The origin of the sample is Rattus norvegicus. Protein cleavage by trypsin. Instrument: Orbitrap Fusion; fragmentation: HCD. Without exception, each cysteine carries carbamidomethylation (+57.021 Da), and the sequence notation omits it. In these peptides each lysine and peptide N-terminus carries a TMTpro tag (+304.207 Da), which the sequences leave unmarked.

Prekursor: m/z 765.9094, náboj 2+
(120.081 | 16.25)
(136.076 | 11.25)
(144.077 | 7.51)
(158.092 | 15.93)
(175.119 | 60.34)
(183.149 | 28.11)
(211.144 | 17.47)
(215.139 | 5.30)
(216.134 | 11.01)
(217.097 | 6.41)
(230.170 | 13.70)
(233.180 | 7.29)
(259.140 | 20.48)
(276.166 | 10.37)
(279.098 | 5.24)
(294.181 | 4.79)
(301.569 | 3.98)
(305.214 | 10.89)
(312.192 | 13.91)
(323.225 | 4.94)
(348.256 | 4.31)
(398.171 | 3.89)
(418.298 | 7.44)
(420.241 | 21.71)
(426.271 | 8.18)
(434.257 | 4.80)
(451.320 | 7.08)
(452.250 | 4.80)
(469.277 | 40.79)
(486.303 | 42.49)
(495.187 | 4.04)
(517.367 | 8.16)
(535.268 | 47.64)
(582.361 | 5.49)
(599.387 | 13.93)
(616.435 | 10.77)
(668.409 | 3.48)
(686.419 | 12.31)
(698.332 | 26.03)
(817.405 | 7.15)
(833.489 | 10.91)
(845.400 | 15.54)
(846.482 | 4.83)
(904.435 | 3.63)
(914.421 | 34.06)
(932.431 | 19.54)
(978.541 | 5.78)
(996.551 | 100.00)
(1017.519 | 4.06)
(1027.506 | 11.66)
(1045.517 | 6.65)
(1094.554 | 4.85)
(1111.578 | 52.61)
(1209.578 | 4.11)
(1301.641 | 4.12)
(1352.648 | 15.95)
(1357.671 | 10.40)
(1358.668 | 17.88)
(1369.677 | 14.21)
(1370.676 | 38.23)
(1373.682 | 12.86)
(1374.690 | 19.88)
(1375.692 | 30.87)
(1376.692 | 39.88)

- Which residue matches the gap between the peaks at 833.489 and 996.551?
  The gap amounts to 163.062; the matching residue is tyrosine (Y) at residue mass 163.063.

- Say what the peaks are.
  996.551,y8
175.119,y1
1111.578,y9
535.268,b2
486.303,y4
469.277,y4-17
914.421,b5-18
183.149,int(LP-28)
698.332,b3
420.241,b1
259.140,y2-17
932.431,b5
211.144,int(LP)
120.081,imm. F
158.092,y1-17
845.400,b4
599.387,y5
312.192,int(PIT)
686.419,y6
1027.506,b6-18
136.076,imm. Y
833.489,y7
305.214,intact tag
276.166,y2
817.405,a4
1045.517,b6
978.541,y8-18
582.361,y5-17
215.139,int(IT)
279.098,int(DY)
1094.554,y9-17
294.181,int(PIT-18)
1017.519,a6
398.171,int(YFS)
904.435,a5
668.409,y6-18

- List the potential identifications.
  DDYFSLPITR
Confidence: firm, 99%
Alternatives: none

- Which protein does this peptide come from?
  Autophagy related 2B (Atg2b, F1MAF8), residues 1521 to 1530; it is shared, with other genes numbering 1.

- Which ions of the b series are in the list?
  b1, b2, b3, b4, b5 and b6.

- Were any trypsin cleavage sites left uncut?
  Count: 0.

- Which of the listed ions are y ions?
  y1, y2, y4, y5, y6, y7, y8 and y9.